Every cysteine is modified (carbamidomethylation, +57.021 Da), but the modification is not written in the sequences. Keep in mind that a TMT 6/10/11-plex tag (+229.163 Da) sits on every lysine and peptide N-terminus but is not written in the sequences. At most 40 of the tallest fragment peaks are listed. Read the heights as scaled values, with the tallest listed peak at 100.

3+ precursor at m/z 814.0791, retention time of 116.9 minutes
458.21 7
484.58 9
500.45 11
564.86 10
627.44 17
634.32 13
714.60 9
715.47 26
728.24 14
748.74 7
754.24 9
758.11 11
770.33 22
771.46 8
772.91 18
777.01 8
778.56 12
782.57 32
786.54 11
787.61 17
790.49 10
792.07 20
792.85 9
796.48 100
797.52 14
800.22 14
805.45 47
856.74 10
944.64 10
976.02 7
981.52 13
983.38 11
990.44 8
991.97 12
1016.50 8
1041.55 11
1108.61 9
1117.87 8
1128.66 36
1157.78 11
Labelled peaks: 458.21 is y(4), 805.45 is y(7), 856.74 is y(16)++, 728.24 is b(5), 983.38 is b(8), 991.97 is b(17)++, 1041.55 is y(20)++ or b(18)++
Sequences that fit:
  EPGSQPGTTTVTSYLSM[Oxidation]VPSR (90%)
Monoisotopic mass: 2439.2154 Da
Share of listed intensity explained: 18%
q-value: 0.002
Protein: Cd155 (Pvr, Q91WP1)
Location: 192-212
Organism: Mus musculus
Observed mass: 2439.215 Da

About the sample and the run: The sample was sourced from Mus musculus. Conditions of this sample: strain: NIH3T3; material: cell lysate; extract: biotinylated 20(S)-hydroxycholesterol probe pulldown; method: TMT6plex labelling, real-time search. Digestion: trypsin. Fragmentation was done with CID. The fragment scans are low resolution (about ±0.5 m/z).